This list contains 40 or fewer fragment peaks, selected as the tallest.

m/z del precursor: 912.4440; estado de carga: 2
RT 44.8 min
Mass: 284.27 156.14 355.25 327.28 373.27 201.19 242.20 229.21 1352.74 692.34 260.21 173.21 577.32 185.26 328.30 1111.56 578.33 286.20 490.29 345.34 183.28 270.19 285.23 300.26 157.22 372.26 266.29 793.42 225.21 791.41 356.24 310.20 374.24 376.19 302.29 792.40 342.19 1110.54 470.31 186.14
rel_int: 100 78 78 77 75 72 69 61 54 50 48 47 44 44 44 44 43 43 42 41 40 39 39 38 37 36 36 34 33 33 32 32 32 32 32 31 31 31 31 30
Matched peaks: [(156.14, "y1 +H"), (270.19, "y2 +N"), (327.28, "y3 +G"), (490.29, "y4 +Y"), (577.32, "y5 +S"), (692.34, "y6 +D"), (791.41, "y7 +V"), (1110.54, "y10 +GYV"), (201.19, "b2 +IS"), (302.29, "b3 +T"), (373.27, "b4 +A"), (284.27, "b3-18"), (355.25, "b4-18"), (173.21, "a2")]
Sequences that fit:
  ISTAIDLGYVVDSYGNH - very high, 99%
Modified residues: none
Molecular formula: C81H122N20O28
Theoretical neutral mass: 1822.8737 Da
Matched intensity: 44%
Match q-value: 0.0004
Source protein: Hexamerin 70b (Hex70b, Q6J4Q1)
Residues: 333-349
Observed mass: 1822.873 Da
Specificity: one end was not made by the enzyme
Residues the ladder does not order: I1-S2, I5-L7, G8-V10

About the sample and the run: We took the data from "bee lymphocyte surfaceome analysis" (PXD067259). The biological source of the sample is Apis mellifera. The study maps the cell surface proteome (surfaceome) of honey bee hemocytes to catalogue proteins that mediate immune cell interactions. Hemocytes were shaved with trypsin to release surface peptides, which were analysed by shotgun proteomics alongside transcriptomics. Recorded for this sample: material: hemocytes; extract: cell-surface tryptic shaving peptides. The proteins underwent trypsin digestion. Fragmentation by HCD; spectra measured on Orbitrap Exploris 240. Fragment masses are of low resolution, good to about 0.5 m/z.